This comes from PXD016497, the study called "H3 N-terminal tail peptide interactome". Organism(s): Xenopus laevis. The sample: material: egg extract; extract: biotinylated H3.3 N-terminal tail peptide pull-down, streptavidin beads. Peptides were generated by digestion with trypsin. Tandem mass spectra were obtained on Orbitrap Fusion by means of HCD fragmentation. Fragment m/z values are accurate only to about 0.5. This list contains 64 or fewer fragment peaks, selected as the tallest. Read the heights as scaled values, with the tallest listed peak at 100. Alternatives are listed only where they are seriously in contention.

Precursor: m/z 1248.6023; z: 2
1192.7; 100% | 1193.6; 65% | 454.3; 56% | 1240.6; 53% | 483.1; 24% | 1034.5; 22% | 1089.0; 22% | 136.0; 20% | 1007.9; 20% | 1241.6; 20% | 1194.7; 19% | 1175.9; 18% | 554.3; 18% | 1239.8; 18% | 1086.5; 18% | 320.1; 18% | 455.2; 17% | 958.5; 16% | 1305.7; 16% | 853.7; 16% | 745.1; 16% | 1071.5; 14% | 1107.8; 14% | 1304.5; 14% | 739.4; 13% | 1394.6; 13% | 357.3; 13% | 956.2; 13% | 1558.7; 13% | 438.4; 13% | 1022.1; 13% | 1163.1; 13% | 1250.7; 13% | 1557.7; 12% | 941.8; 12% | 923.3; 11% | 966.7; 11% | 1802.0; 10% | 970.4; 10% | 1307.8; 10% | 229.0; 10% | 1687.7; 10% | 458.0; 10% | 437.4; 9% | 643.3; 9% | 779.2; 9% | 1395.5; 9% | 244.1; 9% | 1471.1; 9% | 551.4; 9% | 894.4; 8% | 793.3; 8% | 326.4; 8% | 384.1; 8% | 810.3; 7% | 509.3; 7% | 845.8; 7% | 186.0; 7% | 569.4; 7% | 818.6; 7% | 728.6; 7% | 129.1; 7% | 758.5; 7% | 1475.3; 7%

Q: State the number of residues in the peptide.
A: 21 residues long.

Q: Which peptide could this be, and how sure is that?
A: VGYYVNNEYSDPELRENPPLK
How sure: 99%
Runners-up: none

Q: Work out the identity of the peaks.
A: 136.0 -> immonium Y, 320.1 -> b3, 357.3 -> y3, 454.3 -> y4, 483.1 -> b4, 551.4 -> y5-NH3, 554.3 -> a5, 793.3 -> b7-NH3, 810.3 -> b7, 853.7 -> y7, 966.7 -> y8, 1022.1 -> b17 2+, 1089.0 -> y18 2+, 1192.7 -> y10, 1193.6 -> y10 M+1, 1239.8 -> parent-H2O 2+, 1304.5 -> b11, 1307.8 -> y11, 1557.7 -> y13, 1558.7 -> y13 M+1